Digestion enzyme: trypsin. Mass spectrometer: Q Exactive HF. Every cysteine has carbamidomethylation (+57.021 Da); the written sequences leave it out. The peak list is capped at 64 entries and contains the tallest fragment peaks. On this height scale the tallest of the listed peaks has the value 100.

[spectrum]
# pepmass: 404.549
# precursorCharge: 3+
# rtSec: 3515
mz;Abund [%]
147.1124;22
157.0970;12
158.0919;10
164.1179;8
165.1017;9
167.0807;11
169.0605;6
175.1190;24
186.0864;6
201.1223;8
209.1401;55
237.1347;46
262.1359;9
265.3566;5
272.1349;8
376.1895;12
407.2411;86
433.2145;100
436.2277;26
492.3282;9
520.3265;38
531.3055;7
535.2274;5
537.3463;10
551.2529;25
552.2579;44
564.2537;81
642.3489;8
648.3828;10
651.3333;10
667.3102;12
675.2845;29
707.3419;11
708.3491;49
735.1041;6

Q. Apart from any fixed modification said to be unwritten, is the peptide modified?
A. None to report.

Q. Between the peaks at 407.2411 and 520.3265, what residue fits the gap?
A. Gap of 113.0854 observed, consistent with residue mass 113.0841 for leucine or isoleucine (L/I).

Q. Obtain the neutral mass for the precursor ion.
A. 1210.625 Da [(m/z − 1.00728) × 3].

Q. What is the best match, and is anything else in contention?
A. HVIGLQMGSNR
Assignment confidence: very strong, 99%

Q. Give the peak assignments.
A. {"y1-NH3+": 158.0919, "y1+": 175.1190, "a2+": 209.1401, "b2+": 237.1347, "y2-NH3+": 272.1349, "y3+": 376.1895, "b4+": 407.2411, "y4+": 433.2145, "a5+": 492.3282, "b5+": 520.3265, "y5+": 564.2537, "b6+": 648.3828, "y6-NH3+": 675.2845}